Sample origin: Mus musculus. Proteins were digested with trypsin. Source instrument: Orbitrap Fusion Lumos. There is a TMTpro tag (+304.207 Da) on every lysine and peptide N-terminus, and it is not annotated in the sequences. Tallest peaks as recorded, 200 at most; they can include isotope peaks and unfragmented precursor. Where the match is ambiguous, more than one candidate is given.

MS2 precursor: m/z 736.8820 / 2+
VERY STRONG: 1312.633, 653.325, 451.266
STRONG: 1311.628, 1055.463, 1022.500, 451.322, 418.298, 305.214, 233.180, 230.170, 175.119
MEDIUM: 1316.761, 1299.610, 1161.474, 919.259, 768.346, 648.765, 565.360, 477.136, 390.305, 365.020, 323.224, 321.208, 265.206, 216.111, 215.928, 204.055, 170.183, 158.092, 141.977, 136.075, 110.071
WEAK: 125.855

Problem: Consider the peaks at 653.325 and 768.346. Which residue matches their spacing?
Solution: Observed 115.021, residue mass 115.027, matched to aspartate (D).

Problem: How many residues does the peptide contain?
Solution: Length: 10 residues.

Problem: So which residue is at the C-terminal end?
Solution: It is arginine (R).

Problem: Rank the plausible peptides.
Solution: LTGEDSDLYR (confidence 98%)

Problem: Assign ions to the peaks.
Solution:
136.075,imm Y
158.092,y1-NH3
175.119,y1
305.214,whole tag
390.305,a1
418.298,b1
451.266,y3
653.325,y5
768.346,y6
1022.500,b7
1055.463,y9

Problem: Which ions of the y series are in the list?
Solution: y1, y3, y5, y6 and y9.

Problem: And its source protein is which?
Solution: Immunoglobulin-like and fibronectin type III domain-containing protein 1 (Igfn1, Q3KNY0), residues 251 to 260.

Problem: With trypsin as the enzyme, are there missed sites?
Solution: Zero missed sites.

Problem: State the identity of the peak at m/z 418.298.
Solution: For m/z 418.298, the assignment is b1: the first residue (L), charge 1+.